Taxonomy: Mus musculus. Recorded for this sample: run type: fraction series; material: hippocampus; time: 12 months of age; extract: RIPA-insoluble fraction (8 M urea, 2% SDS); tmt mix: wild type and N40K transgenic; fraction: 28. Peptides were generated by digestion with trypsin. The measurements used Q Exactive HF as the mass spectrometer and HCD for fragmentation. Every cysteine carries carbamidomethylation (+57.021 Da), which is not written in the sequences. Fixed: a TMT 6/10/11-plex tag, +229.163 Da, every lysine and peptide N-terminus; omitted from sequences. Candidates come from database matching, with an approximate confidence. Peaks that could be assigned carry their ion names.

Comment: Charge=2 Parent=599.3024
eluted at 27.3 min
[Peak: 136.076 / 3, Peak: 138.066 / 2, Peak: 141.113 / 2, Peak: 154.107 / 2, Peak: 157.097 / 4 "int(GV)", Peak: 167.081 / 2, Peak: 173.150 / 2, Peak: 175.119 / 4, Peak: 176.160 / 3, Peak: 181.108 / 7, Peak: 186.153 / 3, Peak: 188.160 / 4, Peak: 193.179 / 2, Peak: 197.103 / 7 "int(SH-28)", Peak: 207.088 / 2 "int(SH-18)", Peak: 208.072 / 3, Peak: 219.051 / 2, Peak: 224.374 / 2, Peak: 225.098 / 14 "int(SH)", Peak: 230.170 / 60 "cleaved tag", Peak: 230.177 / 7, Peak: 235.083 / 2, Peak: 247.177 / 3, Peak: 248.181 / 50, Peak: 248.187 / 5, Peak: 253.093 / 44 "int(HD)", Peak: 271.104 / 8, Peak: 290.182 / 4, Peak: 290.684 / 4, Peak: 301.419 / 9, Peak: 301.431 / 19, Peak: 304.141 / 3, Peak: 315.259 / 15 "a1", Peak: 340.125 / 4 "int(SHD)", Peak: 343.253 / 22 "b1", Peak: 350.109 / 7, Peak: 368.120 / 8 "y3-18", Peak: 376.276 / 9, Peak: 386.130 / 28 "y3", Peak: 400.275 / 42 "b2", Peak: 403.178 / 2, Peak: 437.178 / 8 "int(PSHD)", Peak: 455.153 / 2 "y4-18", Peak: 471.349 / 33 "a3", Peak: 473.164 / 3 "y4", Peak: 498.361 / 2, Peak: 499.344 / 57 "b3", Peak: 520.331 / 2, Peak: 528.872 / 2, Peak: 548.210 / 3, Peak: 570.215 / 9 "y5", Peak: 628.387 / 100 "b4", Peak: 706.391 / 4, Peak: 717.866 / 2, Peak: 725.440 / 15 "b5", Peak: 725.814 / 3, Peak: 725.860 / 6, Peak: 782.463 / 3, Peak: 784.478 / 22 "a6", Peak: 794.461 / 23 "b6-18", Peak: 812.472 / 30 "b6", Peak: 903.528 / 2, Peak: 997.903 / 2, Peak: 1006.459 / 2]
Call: LGVEPSHDD
Reliability: almost certain
Chemical formula: C48[13C]4H81N12[15N]O19; Error: +2.2 ppm; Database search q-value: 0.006; From protein: Hexokinase-1 (Hk1, P17710); Location: 415-423; Cleavage: one end was not made by the enzyme; Residues the ladder does not order: H7-D9